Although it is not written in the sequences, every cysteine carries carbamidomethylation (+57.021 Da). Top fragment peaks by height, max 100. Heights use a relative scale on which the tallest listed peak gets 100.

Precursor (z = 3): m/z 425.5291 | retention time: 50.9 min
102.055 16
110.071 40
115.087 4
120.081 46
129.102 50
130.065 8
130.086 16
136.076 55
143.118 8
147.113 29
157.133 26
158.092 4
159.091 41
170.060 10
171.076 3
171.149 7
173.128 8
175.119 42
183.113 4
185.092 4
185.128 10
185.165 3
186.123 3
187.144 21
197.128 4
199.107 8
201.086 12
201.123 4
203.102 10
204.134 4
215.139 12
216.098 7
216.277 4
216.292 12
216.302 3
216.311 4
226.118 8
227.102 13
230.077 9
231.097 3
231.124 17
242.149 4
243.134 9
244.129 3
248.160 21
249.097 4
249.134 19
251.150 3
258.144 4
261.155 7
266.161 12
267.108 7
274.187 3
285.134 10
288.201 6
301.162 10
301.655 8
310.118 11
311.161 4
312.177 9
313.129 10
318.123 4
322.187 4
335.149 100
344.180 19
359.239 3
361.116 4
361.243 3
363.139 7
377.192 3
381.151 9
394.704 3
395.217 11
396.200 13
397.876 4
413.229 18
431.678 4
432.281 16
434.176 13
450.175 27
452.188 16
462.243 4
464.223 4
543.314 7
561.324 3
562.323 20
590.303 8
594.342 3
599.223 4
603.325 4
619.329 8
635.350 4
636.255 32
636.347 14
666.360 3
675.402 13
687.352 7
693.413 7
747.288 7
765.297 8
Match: KHFPEWDCR (confidence 0.99)
Mods: only the fixed ones
Theoretical neutral mass: 1273.5662 Da
Precursor error: -0.6 ppm
Backbone bonds with an ion: 7 of 8
Precursor neutral mass: 1273.565 Da
Residues whose order the peaks leave open: K1-H2
Interpreted peaks: 335.15 y2; 120.08 F immonium; 175.12 y1; 159.09 W immonium; 110.07 H immonium; 636.26 y4; 450.18 y3; 249.13 b2-NH3; 413.23 b3; 102.06 E immonium; 396.20 b3-NH3; 266.16 b2; 395.22 b3-H2O; 310.12 y4-NH3++; 765.30 y5; 747.29 y5-H2O; 158.09 y1-NH3; 318.12 y2-NH3; 311.16 b5-H2O++; 431.68 y6++

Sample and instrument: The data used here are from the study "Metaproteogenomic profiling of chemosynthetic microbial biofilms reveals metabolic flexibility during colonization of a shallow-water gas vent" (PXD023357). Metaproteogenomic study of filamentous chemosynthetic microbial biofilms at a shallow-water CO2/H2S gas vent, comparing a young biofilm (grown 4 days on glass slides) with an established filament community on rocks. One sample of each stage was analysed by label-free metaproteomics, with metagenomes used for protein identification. Sample details: organism: microbial mat metagenome (Epsilon- and Gammaproteobacteria); material: filamentous microbial biofilm; setting: shallow-water marine gas vent, about 3 m depth; extract: total protein, Laemmli buffer and urea, in-gel trypsin digest; method: label-free nanoLC-MS/MS, C18, Q Exactive HF, data-dependent acquisition. Digestion was done with trypsin.